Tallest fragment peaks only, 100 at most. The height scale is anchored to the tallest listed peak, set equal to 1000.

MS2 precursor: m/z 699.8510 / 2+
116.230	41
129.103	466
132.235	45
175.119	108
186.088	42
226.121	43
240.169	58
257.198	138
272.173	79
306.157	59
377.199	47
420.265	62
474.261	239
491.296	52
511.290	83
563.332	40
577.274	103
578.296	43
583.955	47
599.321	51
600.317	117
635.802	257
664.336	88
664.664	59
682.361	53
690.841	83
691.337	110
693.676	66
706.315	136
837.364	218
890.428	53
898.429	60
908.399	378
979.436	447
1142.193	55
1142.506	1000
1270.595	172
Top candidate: KKYAAMEAEMAR 99%
Calculated monoisotopic mass: 1397.6795 Da | Mass error: +5.6 ppm | From protein: Formiminotransferase-cyclodeaminase protein (DEACI_0866, A0A8S0WLW6)
Ions assigned: 175.119 y1, 240.169 b2-NH3, 257.198 b2, 377.199 y3, 420.265 b3, 491.296 b4, 577.274 y5, 635.802 y11^2, 690.841 p-H2O^2, 691.337 p-NH3^2, 706.315 y6, 837.364 y7, 908.399 y8, 979.436 y9, 1142.506 y10, 1270.595 y11

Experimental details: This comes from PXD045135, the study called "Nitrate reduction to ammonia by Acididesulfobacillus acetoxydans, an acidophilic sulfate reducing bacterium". The sample derives from Acididesulfobacillus acetoxydans. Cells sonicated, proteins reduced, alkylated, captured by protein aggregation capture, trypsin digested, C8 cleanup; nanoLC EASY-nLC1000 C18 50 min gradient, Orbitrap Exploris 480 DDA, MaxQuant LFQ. Sample conditions: strain: DSM 29876; material: cells; medium: anoxic basal medium with glycerol and yeast extract; time: mid-exponential phase; treatment: nitrate as electron acceptor (20 mM nitrate). The peptides result from digestion with trypsin. Instrument: Orbitrap Exploris 480; fragmentation: HCD.